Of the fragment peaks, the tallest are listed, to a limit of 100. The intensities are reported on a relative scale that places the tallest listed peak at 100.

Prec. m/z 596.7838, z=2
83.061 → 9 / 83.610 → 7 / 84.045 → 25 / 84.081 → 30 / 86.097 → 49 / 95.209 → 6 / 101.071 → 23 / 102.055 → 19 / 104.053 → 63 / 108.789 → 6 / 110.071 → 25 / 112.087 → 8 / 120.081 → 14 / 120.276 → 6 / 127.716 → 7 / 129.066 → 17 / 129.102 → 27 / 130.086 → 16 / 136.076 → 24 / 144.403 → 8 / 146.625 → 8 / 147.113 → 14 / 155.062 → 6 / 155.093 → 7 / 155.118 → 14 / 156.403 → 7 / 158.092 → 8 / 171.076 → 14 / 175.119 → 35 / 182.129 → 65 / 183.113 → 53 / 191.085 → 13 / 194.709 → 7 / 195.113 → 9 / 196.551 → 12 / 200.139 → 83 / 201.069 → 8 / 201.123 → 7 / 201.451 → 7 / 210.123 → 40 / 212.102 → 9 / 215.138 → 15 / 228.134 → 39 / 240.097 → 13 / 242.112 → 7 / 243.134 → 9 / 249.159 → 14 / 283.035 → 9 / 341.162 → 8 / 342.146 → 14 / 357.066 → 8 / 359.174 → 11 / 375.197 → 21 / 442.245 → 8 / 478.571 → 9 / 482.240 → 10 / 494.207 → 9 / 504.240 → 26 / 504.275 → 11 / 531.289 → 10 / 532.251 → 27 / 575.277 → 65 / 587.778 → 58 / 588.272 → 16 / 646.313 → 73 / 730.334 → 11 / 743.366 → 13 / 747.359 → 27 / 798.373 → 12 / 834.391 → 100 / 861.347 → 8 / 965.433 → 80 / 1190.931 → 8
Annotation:
* 175.12 = y(1) +R
* 375.20 = y(3) +AE
* 504.24 = y(4) +E
* 575.28 = y(5) +A
* 646.31 = y(6) +A
* 747.36 = y(7) +T
* 834.39 = y(8) +S
* 965.43 = y(9) +M
* 228.13 = b(2) +QV
* 359.17 = b(3) +M
* 158.09 = y(1)-17
* 730.33 = y(7)-17
* 210.12 = b(2)-18
* 341.16 = b(3)-18
* 342.15 = b(3)-17
* 101.07 = a(1)
* 200.14 = a(2)
* 587.78 = parent-18^2+
* 588.27 = parent-17^2+
* 84.05 = E-18 immonium
* 102.06 = E immonium
* 104.05 = M immonium
* 112.09 = R-17 immonium
Assignment: QVMSTAAEAER
Match confidence: 99%
Modified residues: none
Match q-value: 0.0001
Protein: E2 ubiquitin-conjugating enzyme (ube2r2, A0A671U219)
Protein positions: 173-183
Protein's organism: Sparus aurata
Precursor neutral mass: 1191.553 Da
Order taken from the database: Q1-V2, A9-E10

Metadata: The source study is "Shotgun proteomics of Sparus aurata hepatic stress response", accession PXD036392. In terms of species, the sample is from Sparus aurata. Digested with trypsin. Run on Q Exactive.